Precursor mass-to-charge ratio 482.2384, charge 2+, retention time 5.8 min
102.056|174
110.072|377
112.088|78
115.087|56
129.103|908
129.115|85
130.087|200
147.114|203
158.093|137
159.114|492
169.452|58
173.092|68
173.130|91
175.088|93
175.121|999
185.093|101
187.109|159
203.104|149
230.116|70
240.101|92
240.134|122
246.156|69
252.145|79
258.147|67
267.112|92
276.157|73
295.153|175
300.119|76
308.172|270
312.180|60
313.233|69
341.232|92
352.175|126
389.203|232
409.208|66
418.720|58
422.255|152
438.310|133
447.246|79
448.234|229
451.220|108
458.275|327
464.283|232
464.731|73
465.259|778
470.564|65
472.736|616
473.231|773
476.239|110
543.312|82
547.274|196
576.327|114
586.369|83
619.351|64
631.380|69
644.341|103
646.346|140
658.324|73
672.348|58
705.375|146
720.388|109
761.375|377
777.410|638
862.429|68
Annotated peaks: 147.114 is y1+, 276.157 is y2+, 476.239 is y4+, 547.274 is y5+, 646.346 is y6+, 761.375 is y7+, 862.429 is y8+, 203.104 is b2+, 129.103 is y1-H2O+, 130.087 is y1-NH3+, 258.147 is y2-H2O+, 185.093 is b2-H2O+, 300.119 is b3-H2O+, 473.231 is precursor-H2O++, 102.056 is imm(E)
Top candidate: TTDVAAEEK - 99%
Molecular formula: C39H66N10O18; Theoretical neutral mass: 962.4557 Da; Precursor mass error: +6.8 ppm; Order not fixed by the main ion series: A6-E7

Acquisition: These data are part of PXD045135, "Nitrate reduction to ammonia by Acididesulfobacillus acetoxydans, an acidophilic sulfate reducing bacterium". Derived from Acididesulfobacillus acetoxydans. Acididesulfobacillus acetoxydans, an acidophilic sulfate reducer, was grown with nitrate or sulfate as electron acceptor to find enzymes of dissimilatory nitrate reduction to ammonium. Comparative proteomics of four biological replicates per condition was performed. Experimental condition: strain: DSM 29876; material: cells; medium: anoxic basal medium with glycerol and yeast extract; time: mid-exponential phase; treatment: nitrate as electron acceptor (20 mM nitrate). Protease: trypsin. Run on Orbitrap Exploris 480, fragmented with HCD.